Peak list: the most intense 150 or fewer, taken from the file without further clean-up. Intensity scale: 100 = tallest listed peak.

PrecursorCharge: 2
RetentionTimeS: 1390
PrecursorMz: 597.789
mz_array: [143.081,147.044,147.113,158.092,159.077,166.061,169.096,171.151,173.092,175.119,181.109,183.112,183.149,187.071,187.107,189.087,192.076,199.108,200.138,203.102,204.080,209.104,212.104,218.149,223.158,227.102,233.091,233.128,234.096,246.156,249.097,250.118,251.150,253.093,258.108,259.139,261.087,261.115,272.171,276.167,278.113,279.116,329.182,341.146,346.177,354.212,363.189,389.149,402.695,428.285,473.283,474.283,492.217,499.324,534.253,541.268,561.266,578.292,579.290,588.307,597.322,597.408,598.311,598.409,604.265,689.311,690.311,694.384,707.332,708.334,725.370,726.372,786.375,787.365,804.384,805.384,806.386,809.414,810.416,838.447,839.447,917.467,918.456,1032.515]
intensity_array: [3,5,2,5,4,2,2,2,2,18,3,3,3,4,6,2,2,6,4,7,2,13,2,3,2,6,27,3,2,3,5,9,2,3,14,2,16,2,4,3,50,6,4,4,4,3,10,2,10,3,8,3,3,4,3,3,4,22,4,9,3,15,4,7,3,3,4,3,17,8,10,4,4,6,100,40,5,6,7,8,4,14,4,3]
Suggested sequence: YNLPENTSTR
Estimated probability: 99%
Modified residues: none | Protein match: Glycylpeptide N-tetradecanoyltransferase (MMYC01_202562, A0A175W597) | Position in protein: 372-381 | Taxon: Madurella mycetomatis | Stretches of unproven order: Y1-N2, N6-S8
Marked peaks: y7 804.384; b2 278.113; y7+i 805.384; y5 578.292; y1 175.119; y6 707.332; b2-17 261.087; y8 917.467; y7^2 402.695; a2 250.118; y6+i 708.334; PE-28 internal 199.108; b2+i 279.116; PE internal 227.102; y1-17 158.092; y7+2i 806.386; PEN internal 341.146; y5-17 561.266; y6-17 690.311; y7-18 786.375; y2 276.167; y2-17 259.139; TS internal 189.087

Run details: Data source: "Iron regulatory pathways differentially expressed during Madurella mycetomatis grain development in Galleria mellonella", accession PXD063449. Source species: Madurella mycetomatis. The sample: strain: MM55; material: mycelia; treatment: iron limitation; time: 7 days; medium: iron-deplete yeast nitrogen base with glucose and glutamine, pH 6.5; extract: SDS lysate, FASP tryptic digest. Peptides were produced with trypsin as the protease. Fragmentation: HCD; instrument: Q Exactive.